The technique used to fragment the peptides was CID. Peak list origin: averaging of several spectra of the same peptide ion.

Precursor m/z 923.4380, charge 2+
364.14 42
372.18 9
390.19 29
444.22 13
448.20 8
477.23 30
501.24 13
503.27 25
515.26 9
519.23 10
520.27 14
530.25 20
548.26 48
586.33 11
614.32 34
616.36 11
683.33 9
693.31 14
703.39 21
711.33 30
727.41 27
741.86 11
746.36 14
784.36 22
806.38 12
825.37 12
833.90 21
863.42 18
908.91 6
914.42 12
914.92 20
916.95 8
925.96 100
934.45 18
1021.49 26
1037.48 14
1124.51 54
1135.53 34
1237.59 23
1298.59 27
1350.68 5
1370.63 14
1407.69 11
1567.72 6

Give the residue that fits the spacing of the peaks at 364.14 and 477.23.
Gap of 113.09 observed, consistent with residue mass 113.08 for leucine or isoleucine (L/I).

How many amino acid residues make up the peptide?
A total of 16 residues.

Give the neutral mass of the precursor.
It is 1844.861 Da, since (m/z − 1.00728) × 2 gives that value.

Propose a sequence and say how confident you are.
SFELAYNSAC(cam)SLIENK
Estimated probability: 99%
Also possible: none

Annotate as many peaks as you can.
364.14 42 b3
372.18 9 y3-H2O
390.19 29 y3
444.22 13 n/a
448.20 8 n/a
477.23 30 b4
501.24 13 n/a
503.27 25 y4
515.26 9 n/a
519.23 10 n/a
520.27 14 a5
530.25 20 b5-H2O
548.26 48 b5
586.33 11 n/a
614.32 34 n/a
616.36 11 y5
683.33 9 a6
693.31 14 b6-H2O
703.39 21 y6
711.33 30 b6
727.41 27 n/a
741.86 11 y13^2+
746.36 14 n/a
784.36 22 n/a
806.38 12 y14^2+
825.37 12 b7
833.90 21 n/a
863.42 18 y7
908.91 6 n/a
914.42 12 precursor-H2O^2+
914.92 20 precursor-NH3^2+
916.95 8 n/a
925.96 100 n/a
934.45 18 y8
1021.49 26 y9
1037.48 14 n/a
1124.51 54 n/a
1135.53 34 y10
1237.59 23 n/a
1298.59 27 y11
1350.68 5 n/a
1370.63 14 n/a
1407.69 11 n/a
1567.72 6 n/a